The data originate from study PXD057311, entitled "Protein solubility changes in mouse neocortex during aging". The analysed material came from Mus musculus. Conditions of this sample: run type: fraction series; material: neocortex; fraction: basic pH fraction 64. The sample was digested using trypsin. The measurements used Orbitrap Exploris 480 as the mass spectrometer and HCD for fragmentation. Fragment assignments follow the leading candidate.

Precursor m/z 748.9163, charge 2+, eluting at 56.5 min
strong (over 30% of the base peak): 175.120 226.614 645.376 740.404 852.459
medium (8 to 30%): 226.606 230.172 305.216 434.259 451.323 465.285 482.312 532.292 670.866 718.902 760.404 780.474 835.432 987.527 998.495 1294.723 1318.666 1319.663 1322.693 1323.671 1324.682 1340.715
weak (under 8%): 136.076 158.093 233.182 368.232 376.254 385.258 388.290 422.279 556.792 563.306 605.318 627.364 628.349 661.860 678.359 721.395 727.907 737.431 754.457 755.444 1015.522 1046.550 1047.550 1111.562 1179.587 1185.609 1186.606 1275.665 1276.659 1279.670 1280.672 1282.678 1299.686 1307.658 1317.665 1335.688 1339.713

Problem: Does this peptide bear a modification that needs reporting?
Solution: Yes; a TMTpro tag on the N-terminus.

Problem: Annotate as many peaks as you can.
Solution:
* 175.12 = y1 +R
* 385.26 = y3 +PL
* 482.31 = y4 +P
* 645.38 = y5 +Y
* 760.40 = y6 +D
* 532.29 = y8^2+ +FR
* 434.26 = b1 +[+304.2071]-E
* 737.43 = b3 +FR
* 852.46 = b4 +D
* 1015.52 = b5 +Y
* 556.79 = b6^2+ +P
* 605.32 = b7^2+ +P
* 661.86 = b8^2+ +L
* 158.09 = y1-NH3
* 368.23 = y3-NH3
* 465.29 = y4-NH3
* 628.35 = y5-NH3
* 1046.55 = y8-NH3
* 835.43 = b4-NH3
* 998.50 = b5-NH3
* 987.53 = a5
* 740.40 = p-NH3^2+
* 136.08 = Imm-Y
* 305.22 = whole tag
* 1047.55 = y8-NH3 isotope

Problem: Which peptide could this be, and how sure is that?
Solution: [+304.2071]-EFRDYPPLR 0.99

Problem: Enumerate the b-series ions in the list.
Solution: b1, b3, b4, b5, b6, b7 and b8.

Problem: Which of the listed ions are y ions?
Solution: y1, y3, y4, y5, y6 and y8.